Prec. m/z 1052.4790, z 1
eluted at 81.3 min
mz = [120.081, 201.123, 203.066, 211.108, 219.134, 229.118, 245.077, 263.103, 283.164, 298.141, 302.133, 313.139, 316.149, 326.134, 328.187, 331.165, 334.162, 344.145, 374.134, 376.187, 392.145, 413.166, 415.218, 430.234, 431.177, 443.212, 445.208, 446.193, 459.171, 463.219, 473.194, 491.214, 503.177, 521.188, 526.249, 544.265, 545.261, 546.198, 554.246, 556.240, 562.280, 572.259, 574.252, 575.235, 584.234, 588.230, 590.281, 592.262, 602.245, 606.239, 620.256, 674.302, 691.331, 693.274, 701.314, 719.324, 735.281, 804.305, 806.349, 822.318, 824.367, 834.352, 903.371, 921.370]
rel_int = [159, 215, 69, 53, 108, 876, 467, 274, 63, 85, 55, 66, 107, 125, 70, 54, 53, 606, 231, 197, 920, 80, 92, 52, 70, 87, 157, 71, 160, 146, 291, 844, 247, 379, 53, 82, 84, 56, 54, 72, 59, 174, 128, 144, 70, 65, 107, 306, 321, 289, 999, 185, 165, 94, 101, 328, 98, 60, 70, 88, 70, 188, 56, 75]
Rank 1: VEFDEVDSL (confidence 99%)
Mods: none | Molecular formula: C46H69N9O19 | Monoisotopic mass: 1051.4710 Da | Precursor mass error: +0.7 ppm | Matched intensity: 72% | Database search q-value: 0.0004 | Protein match: Eukaryotic translation initiation factor 4H (EIF4H, Q15056) | Stretches of unproven order: V1-E2, S8-L9
Annotated peaks:
219.134  y2 +SL
334.162  y3 +D
824.367  y7
229.118  b2 +VE
376.187  b3 +F
491.214  b4 +D
620.256  b5 +E
719.324  b6 +V
834.352  b7 +D
316.149  y3-H2O
415.218  y4-H2O
544.265  y5-H2O
602.245  b5-H2O
701.314  b6-H2O
903.371  b8-H2O
201.123  a2
463.219  a4
592.262  a5
691.331  a6
203.066  int DS
245.077  int DE
263.103  int FD
302.133  int VDS
326.134  int DEV-H2O
344.145  int DEV
374.134  int EFD-H2O
392.145  int EFD
431.177  int EVDS
459.171  int DEVD
521.188  int EFDE
120.081  immonium F

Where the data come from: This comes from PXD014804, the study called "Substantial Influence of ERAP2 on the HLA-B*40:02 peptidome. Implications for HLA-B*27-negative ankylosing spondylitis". Sample: Homo sapiens. The sample: strain: HMy2.C1R transfected with HLA-B*40:02; material: B lymphoblastoid cells; extract: HLA class I-bound peptides (W6/32 immunoaffinity, acid elution). Keep in mind that nobody digested this sample with a protease before measuring it. The instrument in this experiment was Q Exactive; ions were fragmented by HCD.